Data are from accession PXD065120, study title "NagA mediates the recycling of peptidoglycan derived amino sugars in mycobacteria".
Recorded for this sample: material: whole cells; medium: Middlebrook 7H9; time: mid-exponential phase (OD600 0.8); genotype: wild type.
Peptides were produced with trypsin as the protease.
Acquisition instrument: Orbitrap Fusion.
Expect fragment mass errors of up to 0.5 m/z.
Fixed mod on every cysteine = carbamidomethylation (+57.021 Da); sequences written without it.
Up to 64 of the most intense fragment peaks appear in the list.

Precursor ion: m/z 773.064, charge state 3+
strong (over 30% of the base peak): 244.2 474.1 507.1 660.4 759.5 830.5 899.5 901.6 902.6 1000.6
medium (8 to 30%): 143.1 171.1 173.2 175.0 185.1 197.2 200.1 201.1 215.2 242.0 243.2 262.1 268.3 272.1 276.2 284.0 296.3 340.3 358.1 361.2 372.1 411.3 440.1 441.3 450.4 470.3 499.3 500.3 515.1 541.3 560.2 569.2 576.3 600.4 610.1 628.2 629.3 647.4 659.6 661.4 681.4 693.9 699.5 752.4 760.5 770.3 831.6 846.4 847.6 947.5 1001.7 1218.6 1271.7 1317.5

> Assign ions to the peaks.
| m/z | ion |
|---|---|
| 175.0 | y1 +R |
| 262.1 | y2 +S |
| 361.2 | y3 +V |
| 660.4 | y6 +GEL |
| 759.5 | y7 +V |
| 830.5 | y8 +A |
| 901.6 | y9 +A |
| 1000.6 | y10 +V |
| 1271.7 | y13 +DGV |
| 200.1 | b2 +QA |
| 576.3 | b6 |
| 647.4 | b7 +A |
| 947.5 | b10 +GDQ |
| 1218.6 | b13 +VDG |
| 610.1 | b13(2+) |
| 1317.5 | b14 +V |
| 659.6 | b14(2+) |
| 474.1 | y4 or b10(2+) |
| 661.4 | y6 iso1 |
| 760.5 | y7 iso1 |
| 831.6 | y8 iso1 |
| 902.6 | y9 iso1 |
| 1001.7 | y10 iso1 |

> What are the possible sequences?
  QAFTGAAGDQVDGVVAAVGELVSR | 98%

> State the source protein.
Adenylosuccinate lyase (purB, A0R4I6), residues 438 to 461.

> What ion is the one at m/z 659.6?
The annotation at m/z 659.6 is b14(2+), which stands for the first 14 residues (QAFTGAAGDQVDGV), charge 2+.

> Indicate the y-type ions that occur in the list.
y1, y2, y3, y6, y7, y8, y9, y10 and y13.

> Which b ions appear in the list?
b2, b6, b7, b10, b13 and b14.